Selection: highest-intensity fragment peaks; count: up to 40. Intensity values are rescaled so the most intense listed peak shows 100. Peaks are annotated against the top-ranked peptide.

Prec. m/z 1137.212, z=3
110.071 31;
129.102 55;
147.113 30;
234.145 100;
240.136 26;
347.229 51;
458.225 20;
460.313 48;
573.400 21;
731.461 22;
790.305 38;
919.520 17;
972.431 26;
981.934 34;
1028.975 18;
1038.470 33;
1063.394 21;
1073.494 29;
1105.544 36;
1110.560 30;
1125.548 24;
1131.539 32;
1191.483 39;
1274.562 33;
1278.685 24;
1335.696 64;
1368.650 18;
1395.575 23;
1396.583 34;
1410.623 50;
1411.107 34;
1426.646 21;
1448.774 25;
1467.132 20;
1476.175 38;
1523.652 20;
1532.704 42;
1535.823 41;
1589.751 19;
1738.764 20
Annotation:
y2	234.145
y15	1335.696
y1-18	129.102
y3	347.229
b28-17^2	1410.623
y4	460.313
y30-17^2	1532.704
y17	1535.823
b10	1191.483
b7	790.305
b12 M+1	1396.583
b25^2	1274.562
prec-17^3	1131.539
imm. H	110.071
y1	147.113
b2-18	240.136
b17-18^2	972.431
y16	1448.774
y14	1278.685
b12	1395.575
y7	731.461
y5	573.400
b4	458.225
b13	1523.652
b29-17^2	1467.132
b18-18^2	1028.975
y9	919.520
Interpretation: KEAEGC(+57.02)DC(+57.02)LQGFQITHSLGGGTGSGMGTLLISK
Conf.: near certain
Monoisotopic mass: 3408.6112 Da | Explained intensity: 73% | Observed mass: 3408.614 Da

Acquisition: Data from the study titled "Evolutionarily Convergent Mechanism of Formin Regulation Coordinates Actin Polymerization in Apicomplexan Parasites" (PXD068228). The sample is from Toxoplasma gondii ME49. Sample details: strain: ME49; extract: in-gel tryptic digest. Digestion was done with trypsin. Spectra were acquired on Orbitrap Eclipse.